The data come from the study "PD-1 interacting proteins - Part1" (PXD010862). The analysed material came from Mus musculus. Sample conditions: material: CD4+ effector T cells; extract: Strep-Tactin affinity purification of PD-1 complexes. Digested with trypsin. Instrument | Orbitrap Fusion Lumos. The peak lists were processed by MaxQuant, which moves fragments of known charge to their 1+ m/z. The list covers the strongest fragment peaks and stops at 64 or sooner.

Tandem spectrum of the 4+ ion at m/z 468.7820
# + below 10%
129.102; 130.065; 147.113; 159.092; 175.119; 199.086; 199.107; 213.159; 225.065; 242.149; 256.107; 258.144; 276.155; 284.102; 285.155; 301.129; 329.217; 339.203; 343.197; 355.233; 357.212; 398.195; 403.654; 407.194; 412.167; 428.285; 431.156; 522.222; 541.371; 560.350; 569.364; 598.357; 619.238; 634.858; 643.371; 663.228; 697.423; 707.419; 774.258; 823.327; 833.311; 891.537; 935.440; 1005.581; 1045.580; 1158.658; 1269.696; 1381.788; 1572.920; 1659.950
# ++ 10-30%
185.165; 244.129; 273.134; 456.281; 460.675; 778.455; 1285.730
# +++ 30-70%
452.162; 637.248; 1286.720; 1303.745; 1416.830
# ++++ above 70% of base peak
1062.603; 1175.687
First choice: VISGVLQLGNIAFKKER (99%)
Modifications: none | Error: -0.2 ppm | Share of listed intensity explained: 68% | Bonds covered: 13 of 16 | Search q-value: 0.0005 | From protein: Myosin-9 (Myh9, Q8VDD5) | Organism: Mus musculus | Residues whose order the peaks leave open: V1-I2, K14-E16
Peak assignments:
175.119 y1
185.165 a2
213.159 b2
242.149 internal LQ
244.129 internal SGV
258.144 internal KE
285.155 internal LGN
329.217 a4
339.203 b4-18
355.233 internal LQL
357.212 b4
428.285 a5
456.281 b5
541.371 a6
560.350 y4
569.364 b6
643.371 y11-18(2+)
697.423 b7
707.419 y5
778.455 y6
891.537 y7
1005.581 y8
1045.580 y9-17
1062.603 y9
1158.658 y10-17
1175.687 y10
1285.730 y11-18
1286.720 y11-17
1303.745 y11
1416.830 y12
1572.920 y14
1659.950 y15